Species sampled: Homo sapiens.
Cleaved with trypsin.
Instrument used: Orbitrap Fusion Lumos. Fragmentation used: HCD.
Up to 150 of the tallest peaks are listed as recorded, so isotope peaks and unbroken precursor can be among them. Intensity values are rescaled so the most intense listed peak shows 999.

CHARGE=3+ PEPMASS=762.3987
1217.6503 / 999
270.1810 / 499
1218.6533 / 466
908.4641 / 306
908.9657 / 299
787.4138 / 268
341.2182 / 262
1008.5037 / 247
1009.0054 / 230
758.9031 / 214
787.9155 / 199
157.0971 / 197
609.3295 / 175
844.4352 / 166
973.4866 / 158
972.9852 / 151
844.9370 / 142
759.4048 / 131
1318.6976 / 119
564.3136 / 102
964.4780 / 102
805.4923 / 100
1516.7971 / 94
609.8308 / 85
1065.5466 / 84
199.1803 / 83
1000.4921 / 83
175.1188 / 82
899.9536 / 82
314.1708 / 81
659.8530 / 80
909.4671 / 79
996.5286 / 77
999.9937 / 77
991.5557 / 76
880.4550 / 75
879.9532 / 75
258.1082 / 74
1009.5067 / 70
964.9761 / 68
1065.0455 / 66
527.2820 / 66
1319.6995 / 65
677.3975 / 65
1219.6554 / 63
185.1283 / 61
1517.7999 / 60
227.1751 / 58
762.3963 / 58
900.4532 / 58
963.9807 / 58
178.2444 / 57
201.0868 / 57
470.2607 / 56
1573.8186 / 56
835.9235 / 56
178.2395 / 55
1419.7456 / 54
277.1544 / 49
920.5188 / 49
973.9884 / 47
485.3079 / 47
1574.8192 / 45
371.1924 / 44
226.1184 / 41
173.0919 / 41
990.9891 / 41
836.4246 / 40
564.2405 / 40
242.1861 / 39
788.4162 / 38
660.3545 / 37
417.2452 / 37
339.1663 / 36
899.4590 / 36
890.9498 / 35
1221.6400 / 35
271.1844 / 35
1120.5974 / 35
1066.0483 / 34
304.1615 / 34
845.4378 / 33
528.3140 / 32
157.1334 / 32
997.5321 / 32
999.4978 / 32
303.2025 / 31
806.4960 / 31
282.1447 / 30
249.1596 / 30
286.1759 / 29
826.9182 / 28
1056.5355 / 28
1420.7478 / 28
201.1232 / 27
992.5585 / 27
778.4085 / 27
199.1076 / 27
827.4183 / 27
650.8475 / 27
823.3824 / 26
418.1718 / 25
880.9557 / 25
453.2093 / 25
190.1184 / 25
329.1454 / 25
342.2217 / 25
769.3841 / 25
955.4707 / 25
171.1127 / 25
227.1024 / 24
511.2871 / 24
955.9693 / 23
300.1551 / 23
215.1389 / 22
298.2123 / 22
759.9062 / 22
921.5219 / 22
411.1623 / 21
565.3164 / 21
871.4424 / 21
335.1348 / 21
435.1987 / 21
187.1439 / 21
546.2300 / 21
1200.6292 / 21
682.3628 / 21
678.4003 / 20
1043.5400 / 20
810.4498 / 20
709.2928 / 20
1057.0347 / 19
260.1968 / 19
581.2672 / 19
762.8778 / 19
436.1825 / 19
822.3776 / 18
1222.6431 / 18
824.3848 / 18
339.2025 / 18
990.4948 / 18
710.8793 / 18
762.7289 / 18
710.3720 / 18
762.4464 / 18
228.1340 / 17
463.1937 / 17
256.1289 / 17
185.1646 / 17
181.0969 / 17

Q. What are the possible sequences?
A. (+43.01)-IIAEGANGPTTPEADKIFLER
Certainty: high

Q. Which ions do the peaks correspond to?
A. 157.10: b1, 157.13: internal-IA-CO, 171.11: internal-PT-CO, 173.09: internal-AE-CO, 175.12: y1, 181.10: internal-PT-H2O, 185.13: internal-IA, 199.11: internal-PT, 201.09: internal-AE, 227.10: internal-PE, 242.19: a2, 256.13: internal-GPT, 258.11: internal-AEG, 270.18: b2, 271.18: b2 isotope, 282.14: internal-PTT-H2O, 300.16: internal-PTT, 304.16: y2, 314.17: internal-IAE, 329.15: internal-AEGA, 339.20: y5²⁺, 341.22: b3, 342.22: b3 isotope, 371.19: internal-IAEG, 417.25: y3, 470.26: b4, 527.28: b5, 564.31: y4, 565.32: y4 isotope, 609.33: y10²⁺, 609.83: y10²⁺ isotope, 650.85: y11-H2O²⁺, 659.85: y11²⁺, 660.35: y11²⁺ isotope, 677.40: y5, 678.40: y5 isotope, 710.37: y12²⁺, 710.88: y12²⁺ isotope, 758.90: y13²⁺, 759.40: y13²⁺ isotope, 759.91: y13²⁺ 2nd isotope, 762.40: prec³⁺, 762.73: prec³⁺ isotope, 769.38: b8, 778.41: y14-H2O²⁺, 787.41: y14²⁺, 787.92: y14²⁺ isotope, 788.42: y14²⁺ 2nd isotope, 805.49: y6, 806.50: y6 isotope, 835.92: y15-NH3²⁺, 836.42: y15-NH3²⁺ isotope, 844.44: y15²⁺, 844.94: y15²⁺ isotope, 845.44: y15²⁺ 2nd isotope, 871.44: y16-NH3²⁺, 879.95: y16²⁺, 880.46: y16²⁺ isotope, 880.96: y16²⁺ 2nd isotope, 899.46: y17-H2O²⁺, 899.95: y17-NH3²⁺, 900.45: y17-NH3²⁺ isotope, 908.46: y17²⁺, 908.97: y17²⁺ isotope, 909.47: y17²⁺ 2nd isotope, 920.52: y7, 921.52: y7 isotope, 963.98: y18-H2O²⁺, 964.48: y18-NH3²⁺, 964.98: y18-NH3²⁺ isotope, 972.99: y18²⁺, 973.49: y18²⁺ isotope, 973.99: y18²⁺ 2nd isotope, 991.56: y8, 992.56: y8 isotope, 999.50: y19-H2O²⁺, 999.99: y19-NH3²⁺, 1000.49: y19-NH3²⁺ isotope, 1008.50: y19²⁺, 1009.01: y19²⁺ isotope, 1009.51: y19²⁺ 2nd isotope, 1056.54: y20-NH3²⁺, 1057.03: y20-NH3²⁺ isotope, 1065.05: y20²⁺, 1065.55: y20²⁺ isotope, 1066.05: y20²⁺ 2nd isotope, 1120.60: y9, 1200.63: y10-NH3, 1217.65: y10, 1218.65: y10 isotope, 1219.66: y10 2nd isotope, 1318.70: y11, 1319.70: y11 isotope, 1419.75: y12, 1420.75: y12 isotope, 1516.80: y13, 1517.80: y13 isotope, 1573.82: y14, 1574.82: y14 isotope

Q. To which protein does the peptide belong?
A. Glutamate dehydrogenase 2, mitochondrial (GLUD2, P49448), residues 400 to 420; it is shared, with other genes numbering 1.

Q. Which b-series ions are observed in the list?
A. b1, b2, b3, b4, b5 and b8.

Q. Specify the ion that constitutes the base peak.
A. Identity of m/z 1217.6503: y10 - the last 10 residues (PEADKIFLER), charge 1+.

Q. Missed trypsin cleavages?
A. Yes, 1: after K16.